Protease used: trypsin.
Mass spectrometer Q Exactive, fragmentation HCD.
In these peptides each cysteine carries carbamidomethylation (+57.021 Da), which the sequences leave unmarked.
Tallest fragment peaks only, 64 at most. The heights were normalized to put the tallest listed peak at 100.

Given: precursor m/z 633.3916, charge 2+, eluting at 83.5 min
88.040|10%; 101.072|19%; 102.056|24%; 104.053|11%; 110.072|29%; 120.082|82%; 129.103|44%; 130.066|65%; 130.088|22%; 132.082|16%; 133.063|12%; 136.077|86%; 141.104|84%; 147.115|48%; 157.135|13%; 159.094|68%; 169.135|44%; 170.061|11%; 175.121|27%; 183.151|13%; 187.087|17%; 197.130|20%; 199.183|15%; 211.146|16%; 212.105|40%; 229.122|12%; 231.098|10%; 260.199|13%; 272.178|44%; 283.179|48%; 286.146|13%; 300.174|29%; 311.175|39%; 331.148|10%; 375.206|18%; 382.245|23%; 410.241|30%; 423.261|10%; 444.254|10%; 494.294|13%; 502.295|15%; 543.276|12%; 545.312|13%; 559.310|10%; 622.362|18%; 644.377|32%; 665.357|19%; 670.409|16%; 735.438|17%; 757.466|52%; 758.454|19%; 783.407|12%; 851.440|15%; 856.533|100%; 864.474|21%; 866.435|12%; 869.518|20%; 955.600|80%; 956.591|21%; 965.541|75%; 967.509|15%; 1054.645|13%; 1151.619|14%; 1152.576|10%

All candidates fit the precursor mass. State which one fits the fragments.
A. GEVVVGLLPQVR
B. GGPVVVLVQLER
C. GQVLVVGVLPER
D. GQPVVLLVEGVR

B = GGPVVVLVQLER.

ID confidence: confident
Fragment assignments: 175.121 (y1); 545.312 (y4); 644.377 (y5); 757.466 (y6); 856.533 (y7); 955.600 (y8); 212.105 (b3); 311.175 (b4); 410.241 (b5); 283.179 (a4); 101.072 (immonium Q); 102.056 (immonium E)